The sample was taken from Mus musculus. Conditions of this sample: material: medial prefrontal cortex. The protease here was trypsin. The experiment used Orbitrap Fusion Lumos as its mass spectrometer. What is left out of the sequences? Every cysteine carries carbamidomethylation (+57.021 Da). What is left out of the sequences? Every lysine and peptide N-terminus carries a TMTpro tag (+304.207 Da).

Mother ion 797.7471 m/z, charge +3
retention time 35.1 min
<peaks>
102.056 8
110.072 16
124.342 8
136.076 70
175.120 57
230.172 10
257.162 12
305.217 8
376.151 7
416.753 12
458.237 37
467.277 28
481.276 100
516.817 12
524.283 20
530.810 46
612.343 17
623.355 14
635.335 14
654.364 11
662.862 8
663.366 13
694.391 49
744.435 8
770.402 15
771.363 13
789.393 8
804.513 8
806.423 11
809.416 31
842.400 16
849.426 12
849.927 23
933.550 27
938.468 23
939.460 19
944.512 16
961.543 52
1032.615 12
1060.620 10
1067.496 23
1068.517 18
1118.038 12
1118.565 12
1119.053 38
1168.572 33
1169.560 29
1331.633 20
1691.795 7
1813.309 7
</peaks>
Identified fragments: 175.120 y1 +R, 524.283 y4 +SYV, 623.355 y5 +V, 694.391 y6 +A, 809.416 y7 +D, 938.468 y8 +E, 1067.496 y9 +E, 1168.572 y10 +T, 1331.633 y11 +Y, 416.753 b6^2, 961.543 b7 +E, 481.276 b7^2, 1060.620 b8 +V, 530.810 b8^2, 612.343 b9^2 +Y, 662.862 b10^2 +T, 849.426 b13^2 +EED, 257.162 y2-17, 771.363 y13-18^2, 744.435 b5-17, 944.512 b7-17, 654.364 b10-17^2, 933.550 a7, 1032.615 a8, 102.056 imm(E), 136.076 imm(Y), 305.217 tag ion, 849.927 b13^2 M+1
Sequence: RGGVSAEVYTEEDAVSYVR, probability 99%
Chemical formula: C97[13C]7H164N26[15N]2O36; Calculated monoisotopic mass: 2390.2039 Da; Protein: cAMP-dependent protein kinase type I-beta regulatory subunit (Prkar1b, P12849); Position in protein: 97-115; Taxon: Mus musculus; Order not shown by the fragments: R1-A6, S16-V18